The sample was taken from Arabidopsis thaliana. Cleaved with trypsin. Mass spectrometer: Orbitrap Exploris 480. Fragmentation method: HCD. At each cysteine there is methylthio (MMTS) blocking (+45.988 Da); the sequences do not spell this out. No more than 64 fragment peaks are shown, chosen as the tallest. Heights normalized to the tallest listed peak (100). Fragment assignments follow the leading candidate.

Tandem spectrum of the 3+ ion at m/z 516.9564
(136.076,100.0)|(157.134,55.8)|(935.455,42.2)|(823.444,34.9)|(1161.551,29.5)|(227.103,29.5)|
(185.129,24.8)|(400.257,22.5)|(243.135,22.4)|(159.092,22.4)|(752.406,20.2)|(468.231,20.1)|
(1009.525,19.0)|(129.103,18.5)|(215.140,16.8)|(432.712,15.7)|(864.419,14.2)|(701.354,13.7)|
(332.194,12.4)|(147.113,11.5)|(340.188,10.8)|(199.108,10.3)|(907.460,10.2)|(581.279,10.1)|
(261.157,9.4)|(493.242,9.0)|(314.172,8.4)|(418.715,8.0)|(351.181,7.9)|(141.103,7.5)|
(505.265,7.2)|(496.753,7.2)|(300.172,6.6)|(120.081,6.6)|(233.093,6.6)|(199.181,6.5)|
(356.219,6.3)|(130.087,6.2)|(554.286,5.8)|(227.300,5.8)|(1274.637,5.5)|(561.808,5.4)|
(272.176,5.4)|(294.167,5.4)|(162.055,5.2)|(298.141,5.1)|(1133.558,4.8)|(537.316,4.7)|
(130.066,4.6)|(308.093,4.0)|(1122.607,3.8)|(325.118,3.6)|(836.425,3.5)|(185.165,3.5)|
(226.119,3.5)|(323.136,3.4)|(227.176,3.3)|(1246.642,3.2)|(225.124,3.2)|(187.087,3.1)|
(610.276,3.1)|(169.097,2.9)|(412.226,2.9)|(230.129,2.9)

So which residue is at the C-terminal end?
Lysine, written K.

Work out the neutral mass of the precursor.
In daltons, 1547.847, from (m/z − 1.00728) × 3.

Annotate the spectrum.
y1-H2O = 129.103, y1-NH3 = 130.087, y1 = 147.113, a2 = 157.134, imm(W) = 159.092, b2 = 185.129, b3 = 314.172, internal LEL = 356.219, y4 = 400.257, y8^2 = 412.226, y9-NH3^2 = 496.753, y9^2 = 505.265, y5 = 537.316, y10^2 = 561.808, y7 = 752.406, y8 = 823.444, y9 = 1009.525, y10 = 1122.607

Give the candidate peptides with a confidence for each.
ALELLWASQHPGVK [99%]

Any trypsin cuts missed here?
None were missed.

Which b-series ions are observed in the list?
b2 and b3.

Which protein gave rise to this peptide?
Acetyl-CoA carboxylase 1 (ACC1, Q38970), residues 1524 to 1537; the same sequence is also encoded elsewhere (other genes: 3).